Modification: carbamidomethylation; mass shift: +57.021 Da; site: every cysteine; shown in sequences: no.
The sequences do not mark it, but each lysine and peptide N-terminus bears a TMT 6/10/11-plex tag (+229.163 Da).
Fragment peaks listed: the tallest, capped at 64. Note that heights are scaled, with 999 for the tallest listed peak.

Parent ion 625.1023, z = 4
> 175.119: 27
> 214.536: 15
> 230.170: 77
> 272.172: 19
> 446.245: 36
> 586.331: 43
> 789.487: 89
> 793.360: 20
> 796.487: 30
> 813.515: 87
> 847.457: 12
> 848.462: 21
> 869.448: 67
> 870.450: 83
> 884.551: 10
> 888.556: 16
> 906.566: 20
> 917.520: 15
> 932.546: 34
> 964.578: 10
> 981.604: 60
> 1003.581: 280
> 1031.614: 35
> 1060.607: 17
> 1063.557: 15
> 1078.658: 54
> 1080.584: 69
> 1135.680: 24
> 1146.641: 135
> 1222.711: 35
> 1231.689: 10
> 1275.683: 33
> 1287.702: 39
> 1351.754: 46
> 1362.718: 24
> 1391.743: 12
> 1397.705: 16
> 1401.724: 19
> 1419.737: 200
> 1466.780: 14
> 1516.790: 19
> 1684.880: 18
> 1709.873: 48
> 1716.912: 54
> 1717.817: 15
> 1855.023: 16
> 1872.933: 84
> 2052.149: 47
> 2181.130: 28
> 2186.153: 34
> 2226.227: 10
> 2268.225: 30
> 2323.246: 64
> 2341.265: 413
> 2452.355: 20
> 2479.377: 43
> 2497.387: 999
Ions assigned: y_1 at 175.12 | y_2 at 272.17 | y_5 at 813.52 | y_6 at 884.55 | y_7 at 981.60 | y_8 at 1078.66 | y_9 at 1135.68 | y_10 at 1222.71 | y_11 at 1351.75 | y_12 at 1466.78 | y_15 at 2052.15 | b_2 at 446.25 | b_4 at 932.55 | b_5 at 1031.61 | b_6 at 1146.64 | b_7 at 1275.68 | b_8 at 1362.72 | b_9 at 1419.74 | b_10 at 1516.79 | b_12 at 1684.88 | b_15 at 2226.23 | y_5-NH3 at 796.49 | y_7-NH3 at 964.58 | b_9-H2O at 1401.72 | a_9 at 1391.74 | prec at 2497.39 | tag ion at 230.17
Proposed peptide: TDEKVDESGPPAPSKPR
Assignment confidence: 99%
Bond coverage: 12 of 16; Protein match: Sister chromatid cohesion protein PDS5 homolog A (PDS5A, Q29RF7); Location: 1253-1269

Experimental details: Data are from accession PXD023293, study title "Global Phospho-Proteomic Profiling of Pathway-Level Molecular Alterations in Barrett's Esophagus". Sample source (organism): Homo sapiens. The sample: material: esophageal biopsy; multiplexed: Barrett's esophagus, paired adjacent normal and non-Barrett's control biopsies. Digestion: trypsin. Data acquired on Q Exactive HF-X. These are deconvoluted peaks, so an ion of higher charge, the precursor included, can appear at its 1+ m/z.